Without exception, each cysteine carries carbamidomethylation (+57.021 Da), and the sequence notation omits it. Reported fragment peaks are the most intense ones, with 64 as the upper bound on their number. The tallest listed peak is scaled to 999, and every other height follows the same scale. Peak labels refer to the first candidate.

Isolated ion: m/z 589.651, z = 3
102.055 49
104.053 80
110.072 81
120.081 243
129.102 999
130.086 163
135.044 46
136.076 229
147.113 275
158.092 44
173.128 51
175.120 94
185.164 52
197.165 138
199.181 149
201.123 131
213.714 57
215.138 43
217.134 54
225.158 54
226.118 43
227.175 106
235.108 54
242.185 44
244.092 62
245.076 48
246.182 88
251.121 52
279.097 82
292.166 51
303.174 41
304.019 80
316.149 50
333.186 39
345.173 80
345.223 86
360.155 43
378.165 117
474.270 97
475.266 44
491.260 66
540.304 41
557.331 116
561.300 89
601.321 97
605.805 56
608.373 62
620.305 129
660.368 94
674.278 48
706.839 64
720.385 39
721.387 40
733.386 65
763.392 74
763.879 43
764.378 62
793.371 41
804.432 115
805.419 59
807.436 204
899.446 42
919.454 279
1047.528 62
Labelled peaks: 147.113 y1 +K, 246.182 y2 +V, 491.260 y4 +NM, 620.305 y5 +E, 733.386 y6 +I, 804.432 y7 +A, 919.454 y8 +D, 605.805 y10++ +YK, 706.839 y12++ +SD, 763.392 y13++ +L, 242.185 b2 +KL, 557.331 b5 +LSD, 720.385 b6 +Y, 129.102 y1-H2O, 130.086 y1-NH3, 225.158 b2-NH3, 540.304 b5-NH3, 316.149 internal-LSD, 102.055 E immonium, 104.053 M immonium, 136.076 Y immonium
ID: KLLSDYKDAIENMVK, probability 99%
Molecular formula: C78H131N19O25S
Share of listed intensity explained: 49%
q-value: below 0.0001
Order taken from the database: K1-L2, S4-D5, N12-M13

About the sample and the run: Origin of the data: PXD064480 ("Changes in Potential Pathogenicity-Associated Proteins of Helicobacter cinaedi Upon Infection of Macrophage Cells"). The sample was obtained from Helicobacter cinaedi CCUG 18818 = ATCC BAA-847. Sample conditions: strain: ATCC BAA-847. Enzyme: trypsin. MS instrument: Q Exactive HF.